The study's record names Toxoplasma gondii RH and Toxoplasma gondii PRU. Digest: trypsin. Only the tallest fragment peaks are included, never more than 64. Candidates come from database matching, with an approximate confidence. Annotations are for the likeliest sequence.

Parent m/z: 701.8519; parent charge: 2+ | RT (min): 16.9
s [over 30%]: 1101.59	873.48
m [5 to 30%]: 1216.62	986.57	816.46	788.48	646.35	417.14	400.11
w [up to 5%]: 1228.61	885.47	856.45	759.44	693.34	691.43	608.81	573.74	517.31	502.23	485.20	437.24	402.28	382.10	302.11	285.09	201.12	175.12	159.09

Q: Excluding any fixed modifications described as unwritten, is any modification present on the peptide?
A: No, there is none to report.

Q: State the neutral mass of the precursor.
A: Neutral mass = 2 × (m/z − 1.00728) = 1401.689 Da.

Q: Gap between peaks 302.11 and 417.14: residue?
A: Subtraction gives 115.03, which matches the residue mass of aspartate (D) (115.03).

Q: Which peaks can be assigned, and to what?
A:
y(1): 175.12
y(3): 402.28
y(4): 517.31
y(5): 646.35
y(6): 759.44
y(7): 816.46
y(8): 873.48
y(8)^2: 437.24
y(9): 986.57
y(10): 1101.59
y(11): 1216.62
y(11)^2: 608.81
b(2): 302.11
b(3): 417.14
y(8)-NH3: 856.45
prec-NH3^2: 693.34
Imm-W: 159.09

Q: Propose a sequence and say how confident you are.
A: WDDIGGLEDVKR 99%

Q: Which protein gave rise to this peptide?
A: Cell division protein CDC48CY (TGVEG_273090, B9PFU8, Toxoplasma gondii), residues 482 to 493; number of other genes with the same peptide: 1.